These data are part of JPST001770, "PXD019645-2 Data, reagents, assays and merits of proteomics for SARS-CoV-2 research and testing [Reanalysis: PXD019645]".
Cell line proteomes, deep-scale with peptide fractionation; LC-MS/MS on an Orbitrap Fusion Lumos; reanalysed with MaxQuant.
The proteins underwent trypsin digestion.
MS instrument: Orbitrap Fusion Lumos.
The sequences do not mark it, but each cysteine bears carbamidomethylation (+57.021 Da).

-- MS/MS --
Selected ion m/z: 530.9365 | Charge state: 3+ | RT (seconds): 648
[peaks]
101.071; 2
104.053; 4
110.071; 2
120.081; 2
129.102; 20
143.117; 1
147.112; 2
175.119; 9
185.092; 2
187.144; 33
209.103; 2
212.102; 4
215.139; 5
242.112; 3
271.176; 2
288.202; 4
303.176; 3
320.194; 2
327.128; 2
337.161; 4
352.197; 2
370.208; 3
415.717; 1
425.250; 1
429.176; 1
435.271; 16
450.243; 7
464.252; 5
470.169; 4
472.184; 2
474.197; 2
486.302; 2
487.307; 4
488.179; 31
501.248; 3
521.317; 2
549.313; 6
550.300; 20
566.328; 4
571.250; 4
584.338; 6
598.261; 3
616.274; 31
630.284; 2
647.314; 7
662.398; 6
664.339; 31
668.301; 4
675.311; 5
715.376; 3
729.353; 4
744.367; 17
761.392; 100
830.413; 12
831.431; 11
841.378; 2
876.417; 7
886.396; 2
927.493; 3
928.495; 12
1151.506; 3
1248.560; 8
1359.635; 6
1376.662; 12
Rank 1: TLKPGSMDPNDFLR
Probability correct: 0.99
Not ruled out: none close
PTMs: none
Error: +0.3 ppm
Explained intensity: 74%
Bond coverage: 11 of 13
Peak annotations:
  104.053 imm(M)
  120.081 imm(F)
  175.119 y1
  187.144 a2
  212.102 internal-PN
  215.139 b2
  242.112 internal-PGS
  271.176 y2-NH3
  288.202 y2
  327.128 internal-DPN
  370.208 internal-KPGS
  435.271 y3
  474.197 internal-PNDF
  488.179 internal-PGSMD
  550.300 y4
  566.328 b6-H2O
  584.338 b6
  616.274 y11-NH3++
  647.314 y5-NH3
  664.339 y5
  715.376 b7
  744.367 y6-NH3
  761.392 y6
  830.413 b8
  876.417 y7
  1151.506 y10
  1248.560 y11
  1359.635 y12-NH3
  1376.662 y12